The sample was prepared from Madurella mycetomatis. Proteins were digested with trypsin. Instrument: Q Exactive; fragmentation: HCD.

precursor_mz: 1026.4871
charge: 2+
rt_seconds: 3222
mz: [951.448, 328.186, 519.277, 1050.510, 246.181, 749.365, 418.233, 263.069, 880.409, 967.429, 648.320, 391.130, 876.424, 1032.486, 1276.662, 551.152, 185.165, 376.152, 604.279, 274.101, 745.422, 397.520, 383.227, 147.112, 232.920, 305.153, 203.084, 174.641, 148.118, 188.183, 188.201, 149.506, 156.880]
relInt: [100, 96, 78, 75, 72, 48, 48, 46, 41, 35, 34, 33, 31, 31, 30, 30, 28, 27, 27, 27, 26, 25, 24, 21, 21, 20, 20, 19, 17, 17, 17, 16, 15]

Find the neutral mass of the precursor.
2050.960 Da [(m/z − 1.00728) × 2].

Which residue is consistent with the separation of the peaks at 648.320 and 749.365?
A gap of 101.045 fits threonine (T), residue mass 101.048.

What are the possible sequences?
VLDM[+15.9949]QDGNIVAMTETGDVK (confident, 99%)

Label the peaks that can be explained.
- y_1, 147.11
- a_2, 185.17
- internal AM, 203.08
- y_2, 246.18
- internal DM[+15.9949], 263.07
- internal TGD, 274.10
- b_3, 328.19
- internal LDM[+15.9949], 376.15
- internal DM[+15.9949]Q, 391.13
- y_4, 418.23
- y_5, 519.28
- y_6, 648.32
- y_7, 749.37
- y_8, 880.41
- y_9, 951.45
- y_10, 1050.51

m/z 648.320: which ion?
The annotation at m/z 648.320 is y_6, which stands for the last 6 residues (ETGDVK), charge 1+.

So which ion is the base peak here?
The signal at m/z 951.448 is annotated y_9: the last 9 residues (AMTETGDVK), charge 1+.

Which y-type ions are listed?
y1, y2, y4, y5, y6, y7, y8, y9 and y10.

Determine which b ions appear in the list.
b3.